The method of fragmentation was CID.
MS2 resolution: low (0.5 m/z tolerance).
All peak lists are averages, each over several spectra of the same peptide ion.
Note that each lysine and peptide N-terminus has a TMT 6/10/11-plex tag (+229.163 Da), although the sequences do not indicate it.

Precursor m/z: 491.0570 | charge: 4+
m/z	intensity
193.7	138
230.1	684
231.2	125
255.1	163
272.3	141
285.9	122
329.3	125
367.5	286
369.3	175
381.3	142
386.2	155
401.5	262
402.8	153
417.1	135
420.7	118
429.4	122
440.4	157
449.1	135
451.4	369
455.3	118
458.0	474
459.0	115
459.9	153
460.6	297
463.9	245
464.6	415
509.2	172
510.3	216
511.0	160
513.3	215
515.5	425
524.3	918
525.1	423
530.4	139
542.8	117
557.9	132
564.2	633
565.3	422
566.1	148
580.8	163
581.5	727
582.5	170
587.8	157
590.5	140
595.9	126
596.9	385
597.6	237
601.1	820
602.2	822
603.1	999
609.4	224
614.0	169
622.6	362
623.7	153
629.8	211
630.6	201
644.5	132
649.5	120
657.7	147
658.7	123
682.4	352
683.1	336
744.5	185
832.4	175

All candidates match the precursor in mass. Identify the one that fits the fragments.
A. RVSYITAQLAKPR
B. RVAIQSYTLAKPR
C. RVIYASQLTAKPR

Answer: C
b and y ions matched in the spectrum: 9 for A, 9 for B and 18 for C.

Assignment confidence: 0.99
Annotation: 272.3 [y2+]; 458.0 [y6++]; 601.1 [y9++]; 386.2 [b1+]; 193.7 [b1++]; 381.3 [b4++]; 417.1 [b5++]; 460.6 [b6++]; 524.3 [b7++]; 580.8 [b8++]; 564.2 [b11+++]; 255.1 [y2-NH3+]; 744.5 [b4-NH3+]; 682.4 [y10++ or y4-H2O+]